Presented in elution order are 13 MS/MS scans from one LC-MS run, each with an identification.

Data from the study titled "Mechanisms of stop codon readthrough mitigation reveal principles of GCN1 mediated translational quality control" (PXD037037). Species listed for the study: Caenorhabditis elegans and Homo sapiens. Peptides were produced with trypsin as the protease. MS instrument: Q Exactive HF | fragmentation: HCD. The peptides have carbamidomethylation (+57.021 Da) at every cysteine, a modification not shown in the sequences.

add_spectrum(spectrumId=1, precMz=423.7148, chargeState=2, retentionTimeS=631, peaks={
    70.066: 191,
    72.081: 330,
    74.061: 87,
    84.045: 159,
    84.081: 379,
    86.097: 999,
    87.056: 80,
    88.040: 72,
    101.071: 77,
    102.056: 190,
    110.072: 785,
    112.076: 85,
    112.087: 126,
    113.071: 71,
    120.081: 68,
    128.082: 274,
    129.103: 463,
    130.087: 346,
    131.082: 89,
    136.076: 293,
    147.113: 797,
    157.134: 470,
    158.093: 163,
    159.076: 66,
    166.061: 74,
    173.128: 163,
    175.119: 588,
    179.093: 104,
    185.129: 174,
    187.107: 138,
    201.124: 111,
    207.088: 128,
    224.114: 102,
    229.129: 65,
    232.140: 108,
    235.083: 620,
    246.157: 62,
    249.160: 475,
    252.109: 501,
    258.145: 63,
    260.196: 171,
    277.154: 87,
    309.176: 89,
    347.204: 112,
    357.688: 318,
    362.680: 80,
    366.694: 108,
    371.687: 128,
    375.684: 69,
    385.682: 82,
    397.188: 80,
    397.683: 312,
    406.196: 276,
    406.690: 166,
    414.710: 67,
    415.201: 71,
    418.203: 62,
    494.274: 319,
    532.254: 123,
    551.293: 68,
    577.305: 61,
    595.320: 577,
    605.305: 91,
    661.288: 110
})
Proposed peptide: NHTFTAR, 99%
Chemical formula: C36H55N13O11
Matched peaks: y1+ 175.119 | y2+ 246.157 | y3+ 347.204 | y4+ 494.274 | y5+ 595.320 | y6++ 366.694 | b2+ 252.109 | y1-NH3+ 158.093 | y2-NH3+ 229.129 | y5-H2O+ 577.305 | y6-H2O++ 357.688 | b2-NH3+ 235.083 | a1+ 87.056 | a2+ 224.114 | precursor-H2O++ 414.710 | precursor-NH3++ 415.201 | imm(T) 74.061 | imm(H) 110.072 | imm(R-NH3) 112.087 | imm(F) 120.081

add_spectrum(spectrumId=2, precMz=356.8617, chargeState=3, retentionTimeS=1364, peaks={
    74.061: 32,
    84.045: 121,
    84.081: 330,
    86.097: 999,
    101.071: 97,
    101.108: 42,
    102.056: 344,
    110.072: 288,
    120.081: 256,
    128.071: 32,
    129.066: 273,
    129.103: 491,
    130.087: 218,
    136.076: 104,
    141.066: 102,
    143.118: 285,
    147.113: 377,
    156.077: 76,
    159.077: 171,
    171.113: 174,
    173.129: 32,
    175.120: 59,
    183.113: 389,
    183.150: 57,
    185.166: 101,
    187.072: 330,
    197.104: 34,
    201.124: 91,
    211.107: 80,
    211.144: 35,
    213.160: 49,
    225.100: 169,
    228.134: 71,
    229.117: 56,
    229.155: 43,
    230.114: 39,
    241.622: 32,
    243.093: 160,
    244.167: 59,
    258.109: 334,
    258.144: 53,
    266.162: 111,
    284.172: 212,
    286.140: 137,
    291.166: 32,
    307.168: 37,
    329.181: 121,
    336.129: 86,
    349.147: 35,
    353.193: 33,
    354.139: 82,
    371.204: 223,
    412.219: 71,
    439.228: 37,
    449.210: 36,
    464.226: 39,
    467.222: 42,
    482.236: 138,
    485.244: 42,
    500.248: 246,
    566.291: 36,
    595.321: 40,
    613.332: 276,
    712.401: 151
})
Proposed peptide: VAGEVIESHK, 99%
Chemical formula: C46H77N13O16
Matched peaks: y1+ 147.113 | y1++ 74.061 | y2+ 284.172 | y3+ 371.204 | y4+ 500.248 | y5+ 613.332 | y5++ 307.168 | y6+ 712.401 | b2+ 171.113 | b3+ 228.134 | y1-H2O+ 129.103 | y1-NH3+ 130.087 | y2-H2O+ 266.162 | y3-H2O+ 353.193 | y4-H2O+ 482.236 | y4-H2O++ 241.622 | y5-H2O+ 595.321 | y7-H2O++ 412.219 | a2+ 143.118 | int AG-CO 101.071 | int AG 129.066 | int GE-CO 159.077 | int VI-CO 185.166 | int GE 187.072 | int SH-CO 197.104 | int EV-CO 201.124 | int EV-H2O 211.107 | int VI 213.160 | int SH 225.100 | int EV 229.117 | int AGE 258.109 | int GEV 286.140 | int ESH-H2O 336.129 | int ESH 354.139 | int IESH 467.222 | imm(E-H2O) 84.045 | imm(K-NH3) 84.081 | imm(L/I) 86.097 | imm(K) 101.108 | imm(E) 102.056 | imm(H) 110.072

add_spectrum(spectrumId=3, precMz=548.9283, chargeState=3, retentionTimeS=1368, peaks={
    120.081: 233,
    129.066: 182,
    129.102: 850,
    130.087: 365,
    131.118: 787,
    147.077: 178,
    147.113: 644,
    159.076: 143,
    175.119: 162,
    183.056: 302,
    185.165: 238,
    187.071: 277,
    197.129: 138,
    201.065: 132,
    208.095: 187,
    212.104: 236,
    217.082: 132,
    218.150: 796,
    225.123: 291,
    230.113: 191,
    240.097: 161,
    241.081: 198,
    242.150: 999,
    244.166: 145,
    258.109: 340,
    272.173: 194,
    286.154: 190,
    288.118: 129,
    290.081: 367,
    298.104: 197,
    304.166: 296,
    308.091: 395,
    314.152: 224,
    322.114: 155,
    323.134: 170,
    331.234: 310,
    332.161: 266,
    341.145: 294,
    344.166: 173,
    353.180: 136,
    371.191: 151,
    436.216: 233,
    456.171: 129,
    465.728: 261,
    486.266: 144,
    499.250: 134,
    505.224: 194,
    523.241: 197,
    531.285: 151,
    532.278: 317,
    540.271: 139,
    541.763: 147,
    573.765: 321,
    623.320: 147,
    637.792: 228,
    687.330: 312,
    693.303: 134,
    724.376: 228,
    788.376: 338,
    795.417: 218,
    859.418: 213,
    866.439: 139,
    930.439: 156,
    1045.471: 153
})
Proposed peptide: IQEGATDAATHNAM(+15.99)AK, 99%
Chemical formula: C66H109N21O26S
Matched peaks: y1+ 147.113 | y2+ 218.150 | y4+ 436.216 | y6+ 687.330 | y6++ 344.166 | y7+ 788.376 | y8+ 859.418 | y9+ 930.439 | y9++ 465.728 | y10+ 1045.471 | y10++ 523.241 | y11++ 573.765 | y13++ 637.792 | b2+ 242.150 | b3+ 371.191 | b5+ 499.250 | y1-H2O+ 129.102 | y1-NH3+ 130.087 | y5-CH4SO+ 486.266 | y7-CH4SO+ 724.376 | y11-CH4SO++ 541.763 | y14-H2O++ 693.303 | b2-NH3+ 225.123 | b3-H2O+ 353.180 | int GAT-H2O 212.104 | int GAT 230.113 | int EGA-H2O 240.097 | int EGA 258.109 | int ATD 288.118

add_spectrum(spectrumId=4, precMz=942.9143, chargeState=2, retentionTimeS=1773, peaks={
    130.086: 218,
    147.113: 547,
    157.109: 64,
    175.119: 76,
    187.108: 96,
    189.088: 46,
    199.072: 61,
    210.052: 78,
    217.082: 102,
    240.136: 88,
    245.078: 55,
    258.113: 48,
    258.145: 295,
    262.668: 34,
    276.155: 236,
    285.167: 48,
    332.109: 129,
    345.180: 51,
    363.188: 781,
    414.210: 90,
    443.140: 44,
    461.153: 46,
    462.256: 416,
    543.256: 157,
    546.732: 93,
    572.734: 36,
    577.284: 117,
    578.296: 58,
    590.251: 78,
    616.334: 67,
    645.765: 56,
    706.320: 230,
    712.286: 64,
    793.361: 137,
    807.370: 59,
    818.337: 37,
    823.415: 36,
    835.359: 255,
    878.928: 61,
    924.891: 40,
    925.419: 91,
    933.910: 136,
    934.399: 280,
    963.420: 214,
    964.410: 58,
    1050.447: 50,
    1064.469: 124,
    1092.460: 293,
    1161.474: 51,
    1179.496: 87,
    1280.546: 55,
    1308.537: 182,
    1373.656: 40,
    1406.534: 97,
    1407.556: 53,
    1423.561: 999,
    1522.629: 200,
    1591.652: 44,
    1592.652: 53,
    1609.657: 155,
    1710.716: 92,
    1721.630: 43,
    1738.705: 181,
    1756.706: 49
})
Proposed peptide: RQEEYEQESEDVSEK, 99%
Chemical formula: C76H117N21O35
Matched peaks: y1+ 147.113 | y2+ 276.155 | y3+ 363.188 | y4+ 462.256 | y5+ 577.284 | y7+ 793.361 | b2+ 285.167 | b3+ 414.210 | b4+ 543.256 | b5+ 706.320 | b6+ 835.359 | b7+ 963.420 | b8+ 1092.460 | b8++ 546.732 | b9+ 1179.496 | b9++ 590.251 | b10+ 1308.537 | b11+ 1423.561 | b11++ 712.286 | b12+ 1522.629 | b13+ 1609.657 | b14+ 1738.705 | y1-NH3+ 130.086 | y2-H2O+ 258.145 | y3-H2O+ 345.180 | y14-H2O+ 1710.716 | b6-NH3+ 818.337 | b9-H2O+ 1161.474 | b10-H2O++ 645.765 | b11-NH3+ 1406.534 | b13-H2O+ 1591.652 | b13-NH3+ 1592.652 | a8+ 1064.469 | a10+ 1280.546 | precursor-H2O++ 933.910 | precursor-NH3++ 934.399 | int VS 187.108 | int ES-CO 189.088 | int ES-H2O 199.072 | int ES 217.082 | int ED 245.078 | int SED 332.109 | int ESED 461.153

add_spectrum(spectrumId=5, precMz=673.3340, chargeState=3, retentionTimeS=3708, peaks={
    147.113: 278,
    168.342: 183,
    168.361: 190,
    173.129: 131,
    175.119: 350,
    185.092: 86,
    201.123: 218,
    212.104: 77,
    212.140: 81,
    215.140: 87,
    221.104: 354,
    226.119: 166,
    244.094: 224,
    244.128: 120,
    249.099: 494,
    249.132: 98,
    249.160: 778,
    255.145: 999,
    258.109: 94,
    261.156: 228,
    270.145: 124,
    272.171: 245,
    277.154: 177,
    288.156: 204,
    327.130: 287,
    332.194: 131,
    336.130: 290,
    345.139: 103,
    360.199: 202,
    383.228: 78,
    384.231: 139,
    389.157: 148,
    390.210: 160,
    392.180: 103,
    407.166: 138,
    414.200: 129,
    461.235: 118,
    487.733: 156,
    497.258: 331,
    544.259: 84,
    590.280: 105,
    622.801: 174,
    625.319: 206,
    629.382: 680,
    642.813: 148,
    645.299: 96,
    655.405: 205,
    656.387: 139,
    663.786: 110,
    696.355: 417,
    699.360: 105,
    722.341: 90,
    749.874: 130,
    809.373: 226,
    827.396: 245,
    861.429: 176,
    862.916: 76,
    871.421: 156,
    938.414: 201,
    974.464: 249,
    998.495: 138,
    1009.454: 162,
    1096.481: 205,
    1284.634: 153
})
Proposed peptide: LYDQTLGTQHGTIEEANK, 99%
Chemical formula: C86H136N24O32
Matched peaks: y1+ 147.113 | y2+ 261.156 | y3+ 332.194 | y4+ 461.235 | y5+ 590.280 | y8+ 861.429 | y9+ 998.495 | y12+ 1284.634 | y12++ 642.813 | y13++ 699.360 | y14++ 749.874 | y16++ 871.421 | b2+ 277.154 | b3+ 392.180 | y2-NH3+ 244.128 | y16-NH3++ 862.916 | a2+ 249.160 | int DQT-H2O 327.130 | int DQT 345.139

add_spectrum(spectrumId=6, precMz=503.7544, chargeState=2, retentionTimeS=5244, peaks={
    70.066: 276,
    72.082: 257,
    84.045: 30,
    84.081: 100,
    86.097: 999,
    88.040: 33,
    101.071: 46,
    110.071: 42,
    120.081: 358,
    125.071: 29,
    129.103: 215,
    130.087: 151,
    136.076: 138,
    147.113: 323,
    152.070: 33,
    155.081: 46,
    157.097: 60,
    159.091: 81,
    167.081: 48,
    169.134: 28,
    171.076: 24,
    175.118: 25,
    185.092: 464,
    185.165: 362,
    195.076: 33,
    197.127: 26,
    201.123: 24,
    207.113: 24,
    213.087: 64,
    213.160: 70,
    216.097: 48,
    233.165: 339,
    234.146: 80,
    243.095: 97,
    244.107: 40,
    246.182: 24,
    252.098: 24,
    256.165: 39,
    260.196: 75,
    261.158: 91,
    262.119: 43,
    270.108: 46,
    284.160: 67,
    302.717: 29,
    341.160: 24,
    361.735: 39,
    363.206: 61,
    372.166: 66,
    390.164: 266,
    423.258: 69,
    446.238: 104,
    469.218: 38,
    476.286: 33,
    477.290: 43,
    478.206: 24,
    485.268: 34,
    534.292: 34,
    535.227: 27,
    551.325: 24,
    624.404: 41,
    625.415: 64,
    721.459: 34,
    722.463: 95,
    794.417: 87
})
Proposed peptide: DPGWQYLK, 99%
Chemical formula: C48H67N11O13
Matched peaks: y1+ 147.113 | y2+ 260.196 | y3+ 423.258 | y6+ 794.417 | y7++ 446.238 | b2+ 213.087 | b3+ 270.108 | y1-H2O+ 129.103 | y1-NH3+ 130.087 | y4-NH3+ 534.292 | b2-H2O+ 195.076 | b3-H2O+ 252.098 | a1+ 88.040 | a2+ 185.092 | int PG 155.081 | int GW 244.107 | int PGW 341.160 | int GWQ 372.166 | int PGWQ 469.218 | int WQY 478.206 | int GWQY 535.227 | imm(P) 70.066 | imm(Q-NH3) 84.045 | imm(K-NH3) 84.081 | imm(L/I) 86.097 | imm(Q) 101.071 | imm(Y) 136.076 | imm(W) 159.091

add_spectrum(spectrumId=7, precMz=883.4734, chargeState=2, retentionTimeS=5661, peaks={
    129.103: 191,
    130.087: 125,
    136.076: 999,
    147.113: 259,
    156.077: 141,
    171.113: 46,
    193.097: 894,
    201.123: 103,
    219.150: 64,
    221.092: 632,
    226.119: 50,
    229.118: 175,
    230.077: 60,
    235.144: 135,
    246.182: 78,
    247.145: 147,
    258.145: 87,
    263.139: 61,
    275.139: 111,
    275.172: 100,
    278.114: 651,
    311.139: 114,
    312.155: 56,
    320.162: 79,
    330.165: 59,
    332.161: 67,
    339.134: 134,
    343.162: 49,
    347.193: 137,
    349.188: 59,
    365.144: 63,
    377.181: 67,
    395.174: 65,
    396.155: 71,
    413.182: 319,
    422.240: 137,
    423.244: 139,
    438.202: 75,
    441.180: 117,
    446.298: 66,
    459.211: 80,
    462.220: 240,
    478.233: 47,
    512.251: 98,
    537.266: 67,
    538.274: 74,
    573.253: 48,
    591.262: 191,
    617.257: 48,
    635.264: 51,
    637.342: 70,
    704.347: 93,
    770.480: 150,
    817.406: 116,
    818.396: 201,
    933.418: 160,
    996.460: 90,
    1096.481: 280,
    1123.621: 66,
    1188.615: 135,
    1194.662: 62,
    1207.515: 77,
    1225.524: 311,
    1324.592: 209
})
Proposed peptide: IDTELASHEPQVSLVK, 90%
Chemical formula: C77H128N20O27
Matched peaks: y1+ 147.113 | y2+ 246.182 | y4+ 446.298 | y7+ 770.480 | y10+ 1123.621 | y11+ 1194.662 | b2+ 229.118 | b3+ 330.165 | b4+ 459.211 | b9+ 996.460 | b13++ 704.347 | y1-H2O+ 129.103 | y1-NH3+ 130.087 | b3-H2O+ 312.155 | a2+ 201.123
Another precursor seems to contribute: GYGYVEYDNLEDAEK (2+, m/z 882.89): b2+ 221.092 | b3+ 278.114 | y3+ 347.193 | b4+ 441.180 | y4+ 462.220 | y5+ 591.262 | y7+ 818.396 | y8+ 933.418 | y9+ 1096.481 | y10+ 1225.524 | y11+ 1324.592

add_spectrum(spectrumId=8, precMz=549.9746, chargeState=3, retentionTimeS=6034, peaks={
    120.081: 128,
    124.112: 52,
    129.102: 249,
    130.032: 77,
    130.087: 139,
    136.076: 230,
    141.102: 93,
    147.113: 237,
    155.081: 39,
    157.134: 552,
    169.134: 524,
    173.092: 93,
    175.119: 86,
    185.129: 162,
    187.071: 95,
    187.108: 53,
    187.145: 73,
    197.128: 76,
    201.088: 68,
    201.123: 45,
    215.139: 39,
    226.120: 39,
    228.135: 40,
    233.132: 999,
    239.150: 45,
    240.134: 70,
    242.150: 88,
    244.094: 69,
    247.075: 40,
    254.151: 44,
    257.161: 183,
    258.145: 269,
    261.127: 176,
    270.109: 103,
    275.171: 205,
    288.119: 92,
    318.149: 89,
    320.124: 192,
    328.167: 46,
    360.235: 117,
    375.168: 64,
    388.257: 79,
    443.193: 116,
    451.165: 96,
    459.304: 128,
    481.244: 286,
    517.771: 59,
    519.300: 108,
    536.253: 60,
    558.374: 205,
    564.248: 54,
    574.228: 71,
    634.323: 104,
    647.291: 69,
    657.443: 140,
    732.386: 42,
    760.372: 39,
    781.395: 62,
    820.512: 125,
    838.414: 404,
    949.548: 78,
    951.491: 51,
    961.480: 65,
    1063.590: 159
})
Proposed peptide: ALGETLNEYVVVGRK, 99%
Chemical formula: C73H122N20O23
Matched peaks: y1+ 147.113 | y3+ 360.235 | y4+ 459.304 | y5+ 558.374 | y6+ 657.443 | y7+ 820.512 | y8+ 949.548 | y9+ 1063.590 | b2+ 185.129 | b3+ 242.150 | y1-H2O+ 129.102 | y1-NH3+ 130.087 | a2+ 157.134 | int GET-H2O 270.109 | int GET 288.119 | imm(Y) 136.076

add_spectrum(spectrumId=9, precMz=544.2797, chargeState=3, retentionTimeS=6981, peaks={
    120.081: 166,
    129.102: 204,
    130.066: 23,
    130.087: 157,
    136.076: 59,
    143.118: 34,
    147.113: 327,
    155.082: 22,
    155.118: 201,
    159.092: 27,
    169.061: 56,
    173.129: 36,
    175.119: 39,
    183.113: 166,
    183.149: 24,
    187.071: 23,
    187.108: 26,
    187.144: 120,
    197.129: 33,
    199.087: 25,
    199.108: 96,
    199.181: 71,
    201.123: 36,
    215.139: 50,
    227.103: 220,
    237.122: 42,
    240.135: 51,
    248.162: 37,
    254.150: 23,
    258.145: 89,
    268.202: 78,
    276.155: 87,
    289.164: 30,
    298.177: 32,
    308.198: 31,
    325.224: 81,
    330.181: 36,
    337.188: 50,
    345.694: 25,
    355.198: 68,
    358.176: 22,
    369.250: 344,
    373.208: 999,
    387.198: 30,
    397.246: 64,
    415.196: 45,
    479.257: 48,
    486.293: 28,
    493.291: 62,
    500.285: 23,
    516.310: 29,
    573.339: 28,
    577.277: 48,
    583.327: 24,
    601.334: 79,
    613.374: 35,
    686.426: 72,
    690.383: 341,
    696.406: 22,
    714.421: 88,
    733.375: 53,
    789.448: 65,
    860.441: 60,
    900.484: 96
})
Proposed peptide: LENELGELGVDVDTK, 90%
Chemical formula: C69H115N17O28
Matched peaks: y1+ 147.113 | y2+ 248.162 | y5+ 577.277 | y7+ 733.375 | y1-H2O+ 129.102 | y1-NH3+ 130.087 | y9-H2O++ 479.257 | a2+ 215.139

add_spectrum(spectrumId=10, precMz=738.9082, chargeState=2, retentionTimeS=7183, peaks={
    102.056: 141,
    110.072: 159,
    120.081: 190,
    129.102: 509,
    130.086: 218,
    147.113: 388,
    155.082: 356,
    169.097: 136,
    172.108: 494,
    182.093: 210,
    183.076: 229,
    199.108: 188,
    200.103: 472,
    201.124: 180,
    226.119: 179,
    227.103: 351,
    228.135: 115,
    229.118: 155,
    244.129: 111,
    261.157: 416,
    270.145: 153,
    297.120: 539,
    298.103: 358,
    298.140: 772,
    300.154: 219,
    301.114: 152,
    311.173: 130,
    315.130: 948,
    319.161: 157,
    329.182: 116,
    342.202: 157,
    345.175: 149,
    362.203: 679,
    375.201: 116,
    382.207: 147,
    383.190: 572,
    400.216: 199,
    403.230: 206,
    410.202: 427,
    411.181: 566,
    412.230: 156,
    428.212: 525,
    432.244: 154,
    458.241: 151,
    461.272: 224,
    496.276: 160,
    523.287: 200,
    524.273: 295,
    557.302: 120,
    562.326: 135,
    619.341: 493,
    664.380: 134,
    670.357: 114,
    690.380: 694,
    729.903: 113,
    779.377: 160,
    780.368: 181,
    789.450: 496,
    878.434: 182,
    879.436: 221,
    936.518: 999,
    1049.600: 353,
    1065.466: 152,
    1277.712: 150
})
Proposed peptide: QADLIFVAGTVTNK, 99%
Chemical formula: C66H109N17O21
Matched peaks: y1+ 147.113 | y2+ 261.157 | y3+ 362.203 | y4+ 461.272 | y5+ 562.326 | y6+ 619.341 | y7+ 690.380 | y8+ 789.450 | y9+ 936.518 | y10+ 1049.600 | y12+ 1277.712 | b2+ 200.103 | b3+ 315.130 | b4+ 428.212 | y1-H2O+ 129.102 | y1-NH3+ 130.086 | y2-NH3+ 244.129 | y3-NH3+ 345.175 | b2-H2O+ 182.093 | b2-NH3+ 183.076 | b3-H2O+ 297.120 | b3-NH3+ 298.103 | b4-H2O+ 410.202 | b5-H2O+ 523.287 | b5-NH3+ 524.273 | b6-H2O+ 670.357 | a2+ 172.108 | precursor-H2O++ 729.903 | int TV 201.124 | int VAG 228.135 | int DL 229.118 | int ADL 300.154 | int VAGT 329.182 | int DLI 342.202 | int FVAG 375.201 | imm(F) 120.081

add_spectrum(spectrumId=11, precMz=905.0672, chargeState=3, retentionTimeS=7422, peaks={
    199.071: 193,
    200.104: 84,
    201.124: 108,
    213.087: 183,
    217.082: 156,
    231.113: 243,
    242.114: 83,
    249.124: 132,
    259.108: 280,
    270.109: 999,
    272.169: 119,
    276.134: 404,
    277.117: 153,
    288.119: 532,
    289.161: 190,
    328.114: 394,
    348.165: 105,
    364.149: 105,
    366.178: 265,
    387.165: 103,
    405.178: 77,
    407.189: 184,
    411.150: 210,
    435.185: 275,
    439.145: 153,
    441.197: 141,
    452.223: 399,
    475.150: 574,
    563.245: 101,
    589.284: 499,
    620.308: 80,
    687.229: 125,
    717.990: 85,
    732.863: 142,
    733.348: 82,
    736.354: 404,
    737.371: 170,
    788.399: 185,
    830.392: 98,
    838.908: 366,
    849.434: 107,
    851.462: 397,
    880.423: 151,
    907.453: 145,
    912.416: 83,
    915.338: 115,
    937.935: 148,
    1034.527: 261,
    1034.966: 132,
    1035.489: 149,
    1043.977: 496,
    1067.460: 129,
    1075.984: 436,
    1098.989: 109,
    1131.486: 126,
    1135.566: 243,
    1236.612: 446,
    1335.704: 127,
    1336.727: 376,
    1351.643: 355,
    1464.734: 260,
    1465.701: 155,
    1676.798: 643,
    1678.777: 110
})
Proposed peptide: ASEFQPDDM(+15.99)PDLDTTQGLFHYNR, 99%
Chemical formula: C117H169N31O42S
Matched peaks: y2+ 289.161 | y3+ 452.223 | y4+ 589.284 | y5+ 736.354 | y6+ 849.434 | y8+ 1034.527 | y9+ 1135.566 | y10+ 1236.612 | y11+ 1351.643 | y12+ 1464.734 | y12++ 732.863 | y14+ 1676.798 | y14++ 838.908 | y15++ 912.416 | y18++ 1075.984 | b3+ 288.119 | b4+ 435.185 | b5+ 563.245 | b20++ 1131.486 | y14-NH3++ 830.392 | y15-CH4SO++ 880.423 | y18-CH4SO++ 1043.977 | y18-NH3++ 1067.460 | b3-H2O+ 270.109 | int SE-H2O 199.071 | int PD 213.087 | int SE 217.082 | int EF-CO 249.124 | int EF-H2O 259.108 | int FQ 276.134 | int EF 277.117 | int PDD 328.114 | int SEF 364.149 | int EFQ-H2O 387.165 | int EFQ 405.178 | int PDLD 441.197 | int PDDM(+15.99) 475.150 | int PDDM(+15.99)PD 687.229

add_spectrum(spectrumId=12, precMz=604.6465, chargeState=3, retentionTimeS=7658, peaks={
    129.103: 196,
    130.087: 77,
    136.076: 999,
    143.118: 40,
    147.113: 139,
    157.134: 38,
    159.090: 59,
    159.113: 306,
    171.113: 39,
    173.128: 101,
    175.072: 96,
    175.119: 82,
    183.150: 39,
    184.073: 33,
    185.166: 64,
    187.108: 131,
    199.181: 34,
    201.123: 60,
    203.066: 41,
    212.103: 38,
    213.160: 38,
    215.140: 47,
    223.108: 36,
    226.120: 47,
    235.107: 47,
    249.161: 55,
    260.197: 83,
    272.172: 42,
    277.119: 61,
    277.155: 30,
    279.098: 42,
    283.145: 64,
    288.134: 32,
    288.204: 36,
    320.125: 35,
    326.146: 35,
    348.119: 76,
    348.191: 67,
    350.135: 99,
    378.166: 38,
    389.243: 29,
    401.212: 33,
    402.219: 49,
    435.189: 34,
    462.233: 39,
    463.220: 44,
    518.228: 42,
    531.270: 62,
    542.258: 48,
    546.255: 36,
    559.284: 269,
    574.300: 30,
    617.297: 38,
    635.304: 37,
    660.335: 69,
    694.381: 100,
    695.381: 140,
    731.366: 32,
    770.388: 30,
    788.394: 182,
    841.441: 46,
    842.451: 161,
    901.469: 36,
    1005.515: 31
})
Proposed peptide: SVVDYALYIGATPNNSK, 99%
Chemical formula: C81H126N20O27
Matched peaks: y1+ 147.113 | y3+ 348.191 | y4+ 462.233 | y5+ 559.284 | y6+ 660.335 | y7+ 731.366 | y8+ 788.394 | y9+ 901.469 | b2+ 187.108 | b6+ 635.304 | y1-H2O+ 129.103 | y1-NH3+ 130.087 | y4-NH3++ 223.108 | y5-NH3+ 542.258 | y8-H2O+ 770.388 | b5-H2O+ 546.255 | b6-H2O+ 617.297 | a2+ 159.113 | int IG-CO 143.118 | int IG 171.113 | int PN 212.103 | int YA 235.107 | int LY-CO 249.161 | int LY 277.155 | int DY 279.098 | int PNN 326.146 | int DYA 350.135 | int VDY 378.166 | int DYAL 463.220 | imm(Y) 136.076

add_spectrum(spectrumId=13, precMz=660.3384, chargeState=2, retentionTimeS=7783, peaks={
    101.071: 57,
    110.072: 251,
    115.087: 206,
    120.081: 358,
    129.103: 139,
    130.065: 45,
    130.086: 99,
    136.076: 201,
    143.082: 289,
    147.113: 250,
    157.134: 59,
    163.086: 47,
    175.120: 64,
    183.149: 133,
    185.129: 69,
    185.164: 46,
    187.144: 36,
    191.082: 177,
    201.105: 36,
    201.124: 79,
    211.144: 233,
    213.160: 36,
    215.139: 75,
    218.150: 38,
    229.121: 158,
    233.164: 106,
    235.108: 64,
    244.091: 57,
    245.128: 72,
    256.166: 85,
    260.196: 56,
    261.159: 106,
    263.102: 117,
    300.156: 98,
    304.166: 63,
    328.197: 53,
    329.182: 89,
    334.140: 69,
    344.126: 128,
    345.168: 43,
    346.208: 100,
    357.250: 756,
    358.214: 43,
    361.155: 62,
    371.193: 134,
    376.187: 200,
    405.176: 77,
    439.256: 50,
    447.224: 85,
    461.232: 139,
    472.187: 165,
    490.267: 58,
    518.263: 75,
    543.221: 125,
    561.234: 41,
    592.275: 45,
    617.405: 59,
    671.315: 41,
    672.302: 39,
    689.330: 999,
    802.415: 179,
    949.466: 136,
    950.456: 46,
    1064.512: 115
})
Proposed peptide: AALDFLPMDQAK, 99%
Chemical formula: C59H94N14O18S
Matched peaks: y1+ 147.113 | y2+ 218.150 | y3+ 346.208 | y4+ 461.232 | y5+ 592.275 | y6+ 689.330 | y6++ 345.168 | y7+ 802.415 | y9+ 1064.512 | b2+ 143.082 | b3+ 256.166 | b4+ 371.193 | b5+ 518.263 | y1-H2O+ 129.103 | y1-NH3+ 130.086 | y2-NH3+ 201.124 | y3-H2O+ 328.197 | y3-NH3+ 329.182 | y6-H2O+ 671.315 | y6-NH3+ 672.302 | a2+ 115.087 | a5+ 490.267 | int AL-CO 157.134 | int LP-CO 183.149 | int AL 185.129 | int LP 211.144 | int LD 229.121 | int FL-CO 233.164 | int DF-CO 235.108 | int DQ 244.091 | int FL 261.159 | int DF 263.102 | int ALD 300.156 | int PMD 344.126 | int FLP 358.214 | int LDF 376.187 | int ALDF 447.224 | int PMDQ 472.187 | int PMDQA 543.221 | imm(Q) 101.071 | imm(F) 120.081